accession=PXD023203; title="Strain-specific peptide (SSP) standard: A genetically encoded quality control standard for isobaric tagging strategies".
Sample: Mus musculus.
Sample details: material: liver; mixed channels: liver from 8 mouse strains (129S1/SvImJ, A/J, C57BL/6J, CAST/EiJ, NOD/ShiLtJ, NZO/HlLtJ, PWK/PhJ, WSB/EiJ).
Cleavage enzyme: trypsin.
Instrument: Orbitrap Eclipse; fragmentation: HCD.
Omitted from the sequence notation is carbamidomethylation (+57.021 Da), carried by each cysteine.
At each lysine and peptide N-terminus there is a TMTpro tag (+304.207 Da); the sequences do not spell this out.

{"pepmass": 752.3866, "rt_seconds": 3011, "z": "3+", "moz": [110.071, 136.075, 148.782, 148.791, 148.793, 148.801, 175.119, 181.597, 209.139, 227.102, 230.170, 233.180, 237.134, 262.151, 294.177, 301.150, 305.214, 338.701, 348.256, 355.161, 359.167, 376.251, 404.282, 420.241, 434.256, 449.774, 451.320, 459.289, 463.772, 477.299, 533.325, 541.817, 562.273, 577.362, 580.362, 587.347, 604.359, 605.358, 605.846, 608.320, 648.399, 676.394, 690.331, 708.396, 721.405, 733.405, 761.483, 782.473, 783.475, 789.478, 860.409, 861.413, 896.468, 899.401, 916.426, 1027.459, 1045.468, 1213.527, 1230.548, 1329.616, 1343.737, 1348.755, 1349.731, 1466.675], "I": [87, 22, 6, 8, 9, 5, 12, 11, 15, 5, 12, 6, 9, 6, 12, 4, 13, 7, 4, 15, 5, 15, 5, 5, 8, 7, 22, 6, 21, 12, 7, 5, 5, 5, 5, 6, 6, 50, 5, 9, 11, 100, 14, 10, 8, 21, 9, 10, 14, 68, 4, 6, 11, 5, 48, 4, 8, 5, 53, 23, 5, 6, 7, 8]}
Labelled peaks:
110.07  imm H
175.12  y1
209.14  HV-CO internal
227.10  EP internal
237.13  HV internal
262.15  y2
301.15  TQA internal
305.21  whole tag
348.26  a1
355.16  QEP internal
359.17  y3-NH3
376.25  b1
459.29  b2-H2O
463.77  b6^2
477.30  b2
541.82  b8^2
562.27  y4
577.36  a3
587.35  b3-H2O
605.36  b3
605.85  b9^2
648.40  a4
676.39  b4
690.33  y5
761.48  a5
789.48  b5
899.40  y7-NH3
916.43  y7
1027.46  y8-H2O
1045.47  y8
1213.53  y10-NH3
1230.55  y10
1329.62  y11
1466.68  y12
Putative peptide: ATQAIHVGQEPEQWNSR
Probability correct: 0.99
Modifications: only the fixed ones
Formula: C91[13C]7H152N28[15N]2O31
Bonds covered: 14 of 16
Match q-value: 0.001
Protein match: Cystathionine gamma-lyase (Cth, Q8VCN5)
Order not shown by the fragments: P11-E12, W14-N15